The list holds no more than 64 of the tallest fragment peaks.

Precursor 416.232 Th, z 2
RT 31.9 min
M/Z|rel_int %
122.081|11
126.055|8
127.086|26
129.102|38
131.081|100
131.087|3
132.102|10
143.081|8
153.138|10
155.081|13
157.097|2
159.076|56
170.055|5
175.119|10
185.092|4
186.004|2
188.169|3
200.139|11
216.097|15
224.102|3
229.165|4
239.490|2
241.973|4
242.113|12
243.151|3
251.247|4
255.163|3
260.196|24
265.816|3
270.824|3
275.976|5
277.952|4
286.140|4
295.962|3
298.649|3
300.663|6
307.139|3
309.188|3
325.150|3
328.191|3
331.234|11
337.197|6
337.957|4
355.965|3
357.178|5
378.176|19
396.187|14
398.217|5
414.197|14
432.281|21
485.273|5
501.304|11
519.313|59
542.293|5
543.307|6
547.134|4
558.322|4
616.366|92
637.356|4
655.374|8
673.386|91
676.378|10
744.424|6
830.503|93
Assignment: SAGPSTAKL
Reliability: 99%
Modifications: none
Intensity explained: 64%
Bond coverage: 8 of 8
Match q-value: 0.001
Protein: Integrator complex subunit 12 (INTS12, Q96CB8)
Protein positions: 302-310
Stretches of unproven order: none
Identified fragments: 127.086 is GP-CO internal, 131.081 is a2, 132.102 is y1, 155.081 is GP internal, 157.097 is PS-CO internal, 159.076 is b2, 185.092 is PS internal, 200.139 is AK internal, 216.097 is b3, 224.102 is GPS-H2O internal, 242.113 is GPS internal, 260.196 is y2, 286.140 is PST internal, 328.191 is y7-H2O++, 331.234 is y3, 337.197 is y7++, 357.178 is PSTA internal, 432.281 is y4, 485.273 is PSTAK internal, 501.304 is y5-H2O, 519.313 is y5, 616.366 is y6, 655.374 is y7-H2O, 673.386 is y7, 744.424 is y8

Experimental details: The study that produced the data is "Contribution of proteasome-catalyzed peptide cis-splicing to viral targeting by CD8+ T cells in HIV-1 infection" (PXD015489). The sample analysed here came from Homo sapiens. Recorded for this sample: strain: CD4.221 HLA-C*03:03 transfectant; material: B cell line cells; treatment: HIV-1 NL4-3 infection; extract: HLA class I-bound peptides (W6/32 immunoprecipitation). No protease step here; the peptides were measured undigested. The data come from Orbitrap Fusion Lumos.